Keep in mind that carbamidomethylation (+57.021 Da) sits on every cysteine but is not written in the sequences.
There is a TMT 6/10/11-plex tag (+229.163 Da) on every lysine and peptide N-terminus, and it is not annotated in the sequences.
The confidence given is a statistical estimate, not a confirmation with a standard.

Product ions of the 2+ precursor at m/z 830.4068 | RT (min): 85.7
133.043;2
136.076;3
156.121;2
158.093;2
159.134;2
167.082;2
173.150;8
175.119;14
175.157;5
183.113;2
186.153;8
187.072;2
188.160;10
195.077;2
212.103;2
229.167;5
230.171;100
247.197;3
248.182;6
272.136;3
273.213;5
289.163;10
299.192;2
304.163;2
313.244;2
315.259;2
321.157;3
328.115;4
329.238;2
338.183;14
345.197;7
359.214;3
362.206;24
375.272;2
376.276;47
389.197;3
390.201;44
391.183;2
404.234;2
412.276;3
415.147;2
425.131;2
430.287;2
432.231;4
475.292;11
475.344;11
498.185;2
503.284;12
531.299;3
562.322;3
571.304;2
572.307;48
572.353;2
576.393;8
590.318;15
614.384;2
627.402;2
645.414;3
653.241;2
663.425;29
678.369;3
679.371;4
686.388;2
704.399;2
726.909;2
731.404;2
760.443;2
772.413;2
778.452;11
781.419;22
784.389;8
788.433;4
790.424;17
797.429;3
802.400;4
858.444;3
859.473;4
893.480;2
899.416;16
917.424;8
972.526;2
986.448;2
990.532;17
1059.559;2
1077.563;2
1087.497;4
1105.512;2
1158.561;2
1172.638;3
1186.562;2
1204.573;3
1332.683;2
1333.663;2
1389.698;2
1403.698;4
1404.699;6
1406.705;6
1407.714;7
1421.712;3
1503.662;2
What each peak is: 133.043 [imm. C(cam)]; 230.171 [tag ion]; 328.115 [internal PDD]; 362.206 [a1]; 376.276 [y1]; 390.201 [b1]; 415.147 [internal PDDS]; 475.292 [a2]; 475.344 [y2]; 503.284 [b2]; 572.307 [b3-H3PO4]; 576.393 [y3]; 645.414 [y4-H2O]; 663.425 [y4]; 760.443 [y5-H2O]; 778.452 [y5]; 781.419 [parent-H3PO4++]; 784.389 [b5-H3PO4]; 893.480 [y6]; 899.416 [b6-H3PO4]; 972.526 [y7-H2O]; 986.448 [b7-H3PO4]; 990.532 [y7]; 1059.559 [y8-H3PO4]; 1087.497 [b8-H3PO4]; 1172.638 [y9-H3PO4]; 1186.562 [b9-H3PO4]
What it could be: {"CLS[+79.9663]PDDSTVK": "very high, 99%"}
Molecular formula: C61[13C]8H117N14[15N]2O26PS | Calculated monoisotopic mass: 1658.7992 Da | Intensity explained: 61% | Source protein: Microtubule-associated protein 1A (Map1a, Q9QYR6) | Position in protein: 979-988 | Species: Mus musculus | Precursor neutral mass: 1658.799 Da

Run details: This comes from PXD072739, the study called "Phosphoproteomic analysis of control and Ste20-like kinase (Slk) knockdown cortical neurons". The sample derives from Mus musculus. The study asks which phosphorylation sites in mouse cortical neurons depend on the kinase SLK. Cultured neurons were transduced with control or shRNA against Slk lentivirus (5 replicates each), TMT10plex-labelled, combined, phospho-enriched and fractionated, so each run holds all conditions mixed. Sample conditions: material: cultured cortical neurons; time: 14-15 days in vitro; medium: Basal Medium Eagle with B-27, FBS, glucose, L-glutamine; extract: phosphopeptide enrichment; mixed conditions: control vector (channels 126-128C) and Slk knockdown shRNA (channels 129N-131). Enzyme used for proteolysis: trypsin. Fragmentation by HCD; spectra measured on Q Exactive.